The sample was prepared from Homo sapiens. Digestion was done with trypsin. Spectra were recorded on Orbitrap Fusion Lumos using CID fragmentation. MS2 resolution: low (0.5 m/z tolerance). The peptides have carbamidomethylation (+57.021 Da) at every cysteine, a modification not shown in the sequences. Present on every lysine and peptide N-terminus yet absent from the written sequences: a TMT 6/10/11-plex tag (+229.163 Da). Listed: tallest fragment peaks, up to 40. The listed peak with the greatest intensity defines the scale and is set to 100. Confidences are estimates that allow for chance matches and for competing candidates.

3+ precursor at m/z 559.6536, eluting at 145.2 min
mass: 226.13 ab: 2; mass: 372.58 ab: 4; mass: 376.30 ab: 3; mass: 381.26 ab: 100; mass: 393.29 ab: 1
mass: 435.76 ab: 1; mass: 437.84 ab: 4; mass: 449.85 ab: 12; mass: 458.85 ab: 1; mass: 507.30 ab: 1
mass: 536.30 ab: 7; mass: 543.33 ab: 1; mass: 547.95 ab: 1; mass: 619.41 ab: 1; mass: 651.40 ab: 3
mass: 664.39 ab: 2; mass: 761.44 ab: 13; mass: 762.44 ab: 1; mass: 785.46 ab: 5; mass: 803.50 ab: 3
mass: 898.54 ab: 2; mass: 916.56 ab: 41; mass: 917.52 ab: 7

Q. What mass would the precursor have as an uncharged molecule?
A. The neutral mass is 1675.939 Da, from (m/z − 1.00728) × 3.

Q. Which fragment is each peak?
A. 381.26 = y_4++, 916.56 = b_6+, 761.44 = y_4+, 449.85 = b_6-H2O++, 536.30 = y_2+, 917.52 = b_6+ M+1, 785.46 = b_5-H2O+, 437.84 = y_5++, 803.50 = b_5+, 376.30 = y_1+, 651.40 = b_9++, 664.39 = y_3+, 762.44 = y_4+ M+1, 619.41 = b_3+

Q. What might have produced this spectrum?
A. LEFPSLPQCK
Confidence: near certain, 99%

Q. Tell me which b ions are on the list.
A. b3, b5, b6 and b9.

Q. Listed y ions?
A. y1, y2, y3, y4 and y5.